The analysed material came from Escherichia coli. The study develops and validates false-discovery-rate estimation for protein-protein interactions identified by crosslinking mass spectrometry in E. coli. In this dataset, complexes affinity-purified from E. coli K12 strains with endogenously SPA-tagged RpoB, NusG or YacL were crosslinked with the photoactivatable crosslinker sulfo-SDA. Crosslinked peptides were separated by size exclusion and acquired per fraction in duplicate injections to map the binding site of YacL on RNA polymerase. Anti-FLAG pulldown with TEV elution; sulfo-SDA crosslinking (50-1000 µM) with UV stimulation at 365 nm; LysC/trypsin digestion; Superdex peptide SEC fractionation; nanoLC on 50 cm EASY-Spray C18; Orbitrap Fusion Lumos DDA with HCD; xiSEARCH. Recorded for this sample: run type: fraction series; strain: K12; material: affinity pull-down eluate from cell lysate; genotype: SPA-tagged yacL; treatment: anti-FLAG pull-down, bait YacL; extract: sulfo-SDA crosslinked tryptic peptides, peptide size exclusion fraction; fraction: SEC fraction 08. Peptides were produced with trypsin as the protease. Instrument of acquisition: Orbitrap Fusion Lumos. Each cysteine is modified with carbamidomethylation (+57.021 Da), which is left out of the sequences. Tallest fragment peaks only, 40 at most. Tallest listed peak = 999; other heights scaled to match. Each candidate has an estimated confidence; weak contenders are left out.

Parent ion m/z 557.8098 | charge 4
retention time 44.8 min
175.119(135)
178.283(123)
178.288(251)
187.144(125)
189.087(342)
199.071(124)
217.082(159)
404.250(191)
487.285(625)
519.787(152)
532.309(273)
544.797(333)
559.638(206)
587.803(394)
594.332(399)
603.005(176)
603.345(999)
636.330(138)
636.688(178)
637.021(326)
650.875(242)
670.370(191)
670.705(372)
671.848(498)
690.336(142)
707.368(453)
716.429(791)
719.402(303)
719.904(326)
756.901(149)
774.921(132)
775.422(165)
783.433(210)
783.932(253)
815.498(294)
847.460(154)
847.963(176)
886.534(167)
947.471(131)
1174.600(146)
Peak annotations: y4 = 404.250, y5 = 532.309, y6 = 603.345, y7 = 716.429, y8 = 815.498, y9 = 886.534, b6 = 690.336, b9 = 947.471, b12 = 1174.600, b12++ = 587.803, b13++ = 636.330, b14++ = 671.848, b15++ = 707.368, b16++ = 756.901
Leading candidate: KHGGFYLGSIGGPAAVLAQGSIK 0.90
Elemental formula: C102H162N28O28
Monoisotopic mass: 2227.2113 Da
Precursor error: -0.6 ppm
Intensity explained: 44%
Bond coverage: 10 of 22
Neutral mass: 2227.210 Da
Residues whose order the peaks leave open: K1-Y6, L7-S9, I10-G12, G20-K23